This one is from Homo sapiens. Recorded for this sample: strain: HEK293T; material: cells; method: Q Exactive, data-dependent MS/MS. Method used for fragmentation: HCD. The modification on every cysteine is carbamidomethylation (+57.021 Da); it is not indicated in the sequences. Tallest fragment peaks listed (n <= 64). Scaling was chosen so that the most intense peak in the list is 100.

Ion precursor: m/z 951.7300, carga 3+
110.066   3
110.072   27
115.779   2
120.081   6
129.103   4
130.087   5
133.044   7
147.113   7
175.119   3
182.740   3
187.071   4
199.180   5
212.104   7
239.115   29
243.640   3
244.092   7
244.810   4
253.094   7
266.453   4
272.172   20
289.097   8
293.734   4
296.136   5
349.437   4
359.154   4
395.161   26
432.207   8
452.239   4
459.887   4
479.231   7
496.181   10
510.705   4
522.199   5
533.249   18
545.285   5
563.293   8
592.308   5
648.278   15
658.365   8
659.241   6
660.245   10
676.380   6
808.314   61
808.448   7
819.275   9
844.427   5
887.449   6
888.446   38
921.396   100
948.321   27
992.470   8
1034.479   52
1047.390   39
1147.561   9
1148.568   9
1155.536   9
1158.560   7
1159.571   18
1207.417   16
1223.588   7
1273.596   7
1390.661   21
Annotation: y1 +R 175.119 | y2 +P 272.172 | y3 +C 432.207 | y4 +T 533.249 | y5 +D 648.278 | y6 +C 808.314 | y7 +L 921.396 | y8 +I 1034.479 | y9 +I 1147.561 | y12 +GGE 1390.661 | b2 +DH 253.094 | b4 +QD 496.181 | b5 +Y 659.241 | b6 +C 819.275 | b7 +E 948.321 | b8 +V 1047.390 | b9 +C 1207.417 | int(GE) 187.071 | int(QD) 244.092 | int(CQ) 289.097 | imm. H 110.072 | imm. C(cam) 133.044 | y9 isotope 1148.568
Rank 1: DHQDYCEVCQQGGEIILCDTCPR
Probability: 99%
Theoretical neutral mass: 2852.1622 Da
Precursor error: +2.1 ppm
Measured neutral mass: 2852.168 Da
Order not shown by the fragments: D1-H2, Q3-D4, G12-E14